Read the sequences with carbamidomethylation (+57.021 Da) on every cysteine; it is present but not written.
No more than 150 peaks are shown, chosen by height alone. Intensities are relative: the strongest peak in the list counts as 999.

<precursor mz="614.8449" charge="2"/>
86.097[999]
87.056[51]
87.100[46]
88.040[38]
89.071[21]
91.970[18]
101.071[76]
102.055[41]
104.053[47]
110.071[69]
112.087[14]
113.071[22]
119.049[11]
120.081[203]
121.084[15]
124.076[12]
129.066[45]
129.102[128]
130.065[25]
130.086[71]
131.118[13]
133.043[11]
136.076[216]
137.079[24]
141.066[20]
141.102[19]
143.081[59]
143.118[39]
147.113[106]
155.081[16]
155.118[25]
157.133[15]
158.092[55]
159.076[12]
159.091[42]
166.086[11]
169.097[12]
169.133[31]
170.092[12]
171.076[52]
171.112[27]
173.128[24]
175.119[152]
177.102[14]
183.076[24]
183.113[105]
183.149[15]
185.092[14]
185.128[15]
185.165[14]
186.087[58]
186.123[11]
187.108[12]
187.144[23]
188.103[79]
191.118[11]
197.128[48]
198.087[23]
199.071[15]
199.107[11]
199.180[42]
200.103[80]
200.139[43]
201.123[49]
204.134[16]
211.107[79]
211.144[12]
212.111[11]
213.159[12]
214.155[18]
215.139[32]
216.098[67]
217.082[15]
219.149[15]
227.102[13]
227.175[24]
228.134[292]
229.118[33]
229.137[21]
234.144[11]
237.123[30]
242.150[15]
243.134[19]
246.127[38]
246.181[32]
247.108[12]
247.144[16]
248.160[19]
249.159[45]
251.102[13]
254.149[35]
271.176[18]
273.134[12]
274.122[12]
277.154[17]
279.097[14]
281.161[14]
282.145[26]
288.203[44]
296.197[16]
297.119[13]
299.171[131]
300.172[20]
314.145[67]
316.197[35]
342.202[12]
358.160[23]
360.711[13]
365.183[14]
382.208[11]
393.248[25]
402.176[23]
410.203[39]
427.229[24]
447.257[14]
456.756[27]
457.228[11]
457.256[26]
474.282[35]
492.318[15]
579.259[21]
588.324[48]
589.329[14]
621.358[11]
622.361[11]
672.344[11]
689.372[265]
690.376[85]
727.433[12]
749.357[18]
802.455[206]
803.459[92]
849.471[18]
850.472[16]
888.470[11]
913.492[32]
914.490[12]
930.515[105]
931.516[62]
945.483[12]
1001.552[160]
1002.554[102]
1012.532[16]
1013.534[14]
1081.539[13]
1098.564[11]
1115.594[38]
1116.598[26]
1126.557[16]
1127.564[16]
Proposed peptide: INAQITNWLR, 99%
Modifications: none | Matched intensity: 60% | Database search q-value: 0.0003
Peak assignments: 86.097 imm L/I, 228.134 b2, 689.372 y5, 802.455 y6, 1001.552 y8, 175.119 y1, 299.171 b3, 930.515 y7, 1002.554 y8 13C, 803.459 y6 13C, 690.376 y5 13C, 200.103 int AQ, 188.103 int TN-28, 211.107 b2-17, 101.071 imm Q, 314.145 int NAQ, 216.098 int TN, 931.516 y7 13C, 186.087 int NA, 158.092 y1-17, 87.056 imm N, 588.324 y4, 197.128 int IT-18, 87.100 imm L/I 13C, 288.203 y2, 200.139 a2, 159.091 imm W, 410.203 b4-17, 1115.594 y9, 474.282 y3, 215.139 int IT, 913.492 y7-17, 456.756 y7-18(2+), 457.256 y7-18(2+) 13C, 282.145 b3-17, 1116.598 y9 13C, 427.229 b4, 187.144 int IT-28, 402.176 int TNW, 198.087 int TN-18, 229.137 b2 13C, 300.172 int WL, 214.155 int QI-28, 271.176 a3, 242.150 int QI, 281.161 b3-18, 589.329 y4 13C, 112.087 imm R-17, 914.490 y7-17 13C, 672.344 y5-17, 212.111 b2-17 13C, 1098.564 y9-17

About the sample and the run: Peptides were generated by digestion with trypsin. Peptides were fragmented with HCD and the spectra were recorded on Q Exactive.